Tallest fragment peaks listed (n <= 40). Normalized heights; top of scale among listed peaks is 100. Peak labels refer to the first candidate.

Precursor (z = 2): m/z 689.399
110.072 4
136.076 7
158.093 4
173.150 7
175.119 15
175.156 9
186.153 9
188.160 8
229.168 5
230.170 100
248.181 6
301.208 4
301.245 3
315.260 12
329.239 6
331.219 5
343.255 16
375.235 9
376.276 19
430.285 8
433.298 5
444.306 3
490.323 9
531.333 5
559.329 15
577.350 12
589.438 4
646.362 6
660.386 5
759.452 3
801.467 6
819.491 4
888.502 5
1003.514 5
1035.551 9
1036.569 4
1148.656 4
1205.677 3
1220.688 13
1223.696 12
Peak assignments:
376.276	y1 +K(+229.16)
433.298	y2 +G
490.323	y3 +G
577.350	y4 +S
1035.551	y8
343.255	b1 +(+229.16)-L
430.285	b2 +S
559.329	b3 +E
315.260	a1
531.333	a3
230.170	tag ion
Putative peptide: (+229.16)-LSEELSGGK(+229.16)
Confidence: 99%
Competing matches: none close
Elemental formula: C54[13C]8H106N12[15N]2O20; Calculated monoisotopic mass: 1376.7917 Da; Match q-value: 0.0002; From protein: Actin-related protein 3 (actr3, Q6PUQ3); Residues: 349-357; Observed mass: 1376.783 Da; Order taken from the database: E4-L5

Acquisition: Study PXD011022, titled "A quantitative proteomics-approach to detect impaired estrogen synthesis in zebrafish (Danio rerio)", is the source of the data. This sample is of Danio rerio origin. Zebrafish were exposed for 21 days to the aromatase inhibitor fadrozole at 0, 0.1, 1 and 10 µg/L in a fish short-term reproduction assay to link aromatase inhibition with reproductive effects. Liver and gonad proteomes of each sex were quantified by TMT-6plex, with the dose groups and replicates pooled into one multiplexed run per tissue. Conditions of this sample: material: testis; time: 21 days exposure. Protease: trypsin. The instrument was Q Exactive.